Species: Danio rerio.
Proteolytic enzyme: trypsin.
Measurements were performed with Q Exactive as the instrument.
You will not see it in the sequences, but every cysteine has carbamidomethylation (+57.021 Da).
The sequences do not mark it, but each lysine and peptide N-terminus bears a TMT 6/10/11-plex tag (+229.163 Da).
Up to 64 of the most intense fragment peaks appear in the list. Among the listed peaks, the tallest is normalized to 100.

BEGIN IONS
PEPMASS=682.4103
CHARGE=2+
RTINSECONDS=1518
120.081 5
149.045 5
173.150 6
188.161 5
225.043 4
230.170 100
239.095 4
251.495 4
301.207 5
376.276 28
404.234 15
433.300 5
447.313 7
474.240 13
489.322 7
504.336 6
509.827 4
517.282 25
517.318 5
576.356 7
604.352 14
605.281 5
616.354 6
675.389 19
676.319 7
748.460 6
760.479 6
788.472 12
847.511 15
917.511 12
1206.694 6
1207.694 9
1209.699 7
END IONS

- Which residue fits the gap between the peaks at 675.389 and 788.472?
  The observed gap, 113.083, agrees with the residue mass of leucine or isoleucine (L/I), 113.084.

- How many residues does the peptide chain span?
  9 residues in total.

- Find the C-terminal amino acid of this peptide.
  That is lysine (K).

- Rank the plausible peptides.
    SSISALEAK (prob. 0.99)

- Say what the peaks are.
  376.276: y1
447.313: y2
576.356: y3
760.479: y5
847.511: y6
404.234: b2
517.318: b3
604.352: b4
675.389: b5
788.472: b6
917.511: b7
489.322: a3
230.170: intact tag

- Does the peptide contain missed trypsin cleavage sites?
  No.

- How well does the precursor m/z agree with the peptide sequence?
  The error is -4.7 ppm relative to the theoretical m/z of 682.4135.

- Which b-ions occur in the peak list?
  b2, b3, b4, b5, b6 and b7.

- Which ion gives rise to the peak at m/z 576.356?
  The ion y3 gives the peak at m/z 576.356; it corresponds to the last 3 residues (EAK), charge 1+.